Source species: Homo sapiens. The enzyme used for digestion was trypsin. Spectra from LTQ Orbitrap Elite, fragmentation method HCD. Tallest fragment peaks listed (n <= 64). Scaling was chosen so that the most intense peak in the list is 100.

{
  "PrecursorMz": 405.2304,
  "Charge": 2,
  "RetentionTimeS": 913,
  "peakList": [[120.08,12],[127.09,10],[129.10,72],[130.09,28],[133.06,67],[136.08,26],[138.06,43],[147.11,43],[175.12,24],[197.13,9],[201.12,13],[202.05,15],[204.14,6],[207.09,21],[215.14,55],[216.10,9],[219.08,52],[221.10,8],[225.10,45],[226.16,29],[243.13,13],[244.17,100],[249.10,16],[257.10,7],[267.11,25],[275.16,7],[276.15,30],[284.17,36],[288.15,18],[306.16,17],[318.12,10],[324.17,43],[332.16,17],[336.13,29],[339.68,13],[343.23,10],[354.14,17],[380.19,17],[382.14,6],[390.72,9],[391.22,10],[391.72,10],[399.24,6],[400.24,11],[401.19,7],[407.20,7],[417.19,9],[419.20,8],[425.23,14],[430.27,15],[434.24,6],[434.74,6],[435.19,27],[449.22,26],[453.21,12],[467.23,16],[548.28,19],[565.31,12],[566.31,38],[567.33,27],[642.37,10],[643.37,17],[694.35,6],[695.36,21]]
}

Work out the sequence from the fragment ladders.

Precursor (2+) at m/z 405.2304: neutral mass 808.446 Da.

The y ladder begins at 19.018 (water plus a proton) and is read from the C-terminus:
y1 147.11: +128.09 = K
y2 244.17: +97.06 = P
y3 343.23: +99.06 = V
y4 430.27: +87.04 = S
y5 567.33: +137.06 = H
End of the y ladder to MH+: 242.12 = a gap that fits E + L/I, or K + N (order open)

From the N-terminus, the b series, with one proton (1.007) as its origin:
b2 243.13: +242.12 = a gap that fits E + L/I, or K + N (order open)
b3 380.19: +137.06 = H
b4 467.23: +87.04 = S
From the final b ion to the full peptide (MH+, water subtracted): 324.21 = a stretch that the mass alone does not identify

These steps get as far as [242.12 Da]HSVPK, leaving the gaps open.

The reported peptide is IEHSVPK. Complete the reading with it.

IE accounts for the 242.12 gap (calc. 242.127).
Whole peptide: calculated 808.444 Da, measured 808.446.

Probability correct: 98%
Peaks accounted for:
147.11 → y1
244.17 → y2
343.23 → y3
430.27 → y4
567.33 → y5
284.17 → y5^2
243.13 → b2
380.19 → b3
467.23 → b4
129.10 → y1-H2O
130.09 → y1-NH3
226.16 → y2-H2O
275.16 → y5-H2O^2
339.68 → y6-H2O^2
449.22 → b4-H2O
548.28 → b5-H2O
215.14 → a2
306.16 → internal HSV-H2O
324.17 → internal HSV
336.13 → internal EHS-H2O
354.14 → internal EHS
453.21 → internal EHSV